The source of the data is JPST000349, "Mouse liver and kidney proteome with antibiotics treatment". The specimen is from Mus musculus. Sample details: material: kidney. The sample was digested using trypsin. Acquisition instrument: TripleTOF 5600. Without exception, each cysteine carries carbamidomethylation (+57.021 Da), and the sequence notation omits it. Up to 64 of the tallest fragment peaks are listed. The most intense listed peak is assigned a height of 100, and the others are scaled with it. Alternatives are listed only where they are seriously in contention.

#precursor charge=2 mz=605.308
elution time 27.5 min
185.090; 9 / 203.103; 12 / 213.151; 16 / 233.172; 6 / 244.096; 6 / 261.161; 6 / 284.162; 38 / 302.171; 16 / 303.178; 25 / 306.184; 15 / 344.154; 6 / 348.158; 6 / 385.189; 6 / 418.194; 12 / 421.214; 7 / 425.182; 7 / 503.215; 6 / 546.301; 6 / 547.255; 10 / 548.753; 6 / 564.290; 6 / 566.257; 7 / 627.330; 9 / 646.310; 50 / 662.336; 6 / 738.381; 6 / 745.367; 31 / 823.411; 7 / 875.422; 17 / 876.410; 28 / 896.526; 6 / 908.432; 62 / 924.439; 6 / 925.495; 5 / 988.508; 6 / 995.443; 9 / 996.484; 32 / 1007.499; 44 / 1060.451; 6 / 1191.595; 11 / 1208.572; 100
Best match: TTVYVVEDQR
Match confidence: secure
Formula: C52H84N14O19
Monoisotopic mass: 1208.6037 Da
Cleavages seen: 5 of 9
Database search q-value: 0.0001
Measured neutral mass: 1208.601 Da
Order not shown by the fragments: Y4-V5, E7-D8, Q9-R10
Identified fragments: 185.090 = b2-H2O+, 203.103 = b2+, 284.162 = b3-H2O+, 302.171 = b3+, 303.178 = y2+, 546.301 = b5-H2O+, 547.255 = y4+, 646.310 = y5+, 908.432 = y7+, 1007.499 = y8+